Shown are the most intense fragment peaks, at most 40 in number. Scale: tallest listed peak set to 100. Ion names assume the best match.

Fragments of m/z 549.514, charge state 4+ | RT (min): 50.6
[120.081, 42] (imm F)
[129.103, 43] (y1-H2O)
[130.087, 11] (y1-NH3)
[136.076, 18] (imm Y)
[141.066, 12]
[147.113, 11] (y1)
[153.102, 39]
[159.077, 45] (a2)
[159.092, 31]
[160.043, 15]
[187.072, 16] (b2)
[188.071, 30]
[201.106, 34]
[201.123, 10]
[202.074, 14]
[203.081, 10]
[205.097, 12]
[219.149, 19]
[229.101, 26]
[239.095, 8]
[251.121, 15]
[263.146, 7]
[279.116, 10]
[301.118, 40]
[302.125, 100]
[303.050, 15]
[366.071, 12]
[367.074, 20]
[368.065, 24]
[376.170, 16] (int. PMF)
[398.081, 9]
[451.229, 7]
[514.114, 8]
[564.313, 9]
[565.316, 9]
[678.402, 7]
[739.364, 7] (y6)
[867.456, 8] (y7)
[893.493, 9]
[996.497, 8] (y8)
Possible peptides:
  DAPMFVMGVNHEKYDNSLK, strong
Mods: none
Calculated monoisotopic mass: 2194.0187 Da
Backbone bonds with an ion: 5 of 18
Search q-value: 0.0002
Organism: Homo sapiens
Observed mass: 2194.027 Da
Specificity: one end was not made by the enzyme
Order not fixed by the main ion series: D1-A2, P3-H11, Y14-L18

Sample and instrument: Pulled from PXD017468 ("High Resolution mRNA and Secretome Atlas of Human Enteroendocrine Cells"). The sample was obtained from Homo sapiens. Experimental condition: material: organoid conditioned medium; treatment: forskolin; dose: 10 µM; time: 24 h secretion after 5 days differentiation; extract: 10 kDa filtrate, endogenous peptides. The digestion used trypsin. Data were collected with HCD fragmentation on Q Exactive HF.